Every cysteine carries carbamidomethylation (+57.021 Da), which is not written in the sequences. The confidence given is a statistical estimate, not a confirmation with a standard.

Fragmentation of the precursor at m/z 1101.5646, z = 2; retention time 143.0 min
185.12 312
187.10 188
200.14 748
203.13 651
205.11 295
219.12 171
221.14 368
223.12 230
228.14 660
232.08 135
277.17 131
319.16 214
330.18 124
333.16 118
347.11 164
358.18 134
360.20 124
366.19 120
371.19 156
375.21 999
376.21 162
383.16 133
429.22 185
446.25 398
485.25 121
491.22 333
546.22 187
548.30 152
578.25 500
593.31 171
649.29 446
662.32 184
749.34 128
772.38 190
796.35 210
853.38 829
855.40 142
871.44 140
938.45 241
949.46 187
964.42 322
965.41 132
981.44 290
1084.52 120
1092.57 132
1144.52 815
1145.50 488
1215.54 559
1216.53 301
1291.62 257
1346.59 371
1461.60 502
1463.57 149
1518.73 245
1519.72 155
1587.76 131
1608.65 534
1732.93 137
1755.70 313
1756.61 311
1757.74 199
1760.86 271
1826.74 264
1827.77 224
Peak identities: y3 at 485.25; y7 at 871.44; y10 at 1291.62; y12 at 1518.73; b3 at 371.19
Potential peptides:
* LEQVDVNLFCLVATDFYR, probability 90%
Modifications: only the fixed ones
Formula: C100H152N24O30S
Intensity explained: 5%
Protein match: Huntingtin (HTT, P42858)
Location: 3083-3100
Taxon: Homo sapiens
Neutral mass: 2201.115 Da

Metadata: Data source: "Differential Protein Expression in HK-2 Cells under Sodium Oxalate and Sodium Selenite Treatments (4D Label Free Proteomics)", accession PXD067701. Sample origin: Homo sapiens. Recorded for this sample: strain: HK-2; material: cells. The protease here was trypsin. Instrument = Q Exactive; fragmentation = HCD.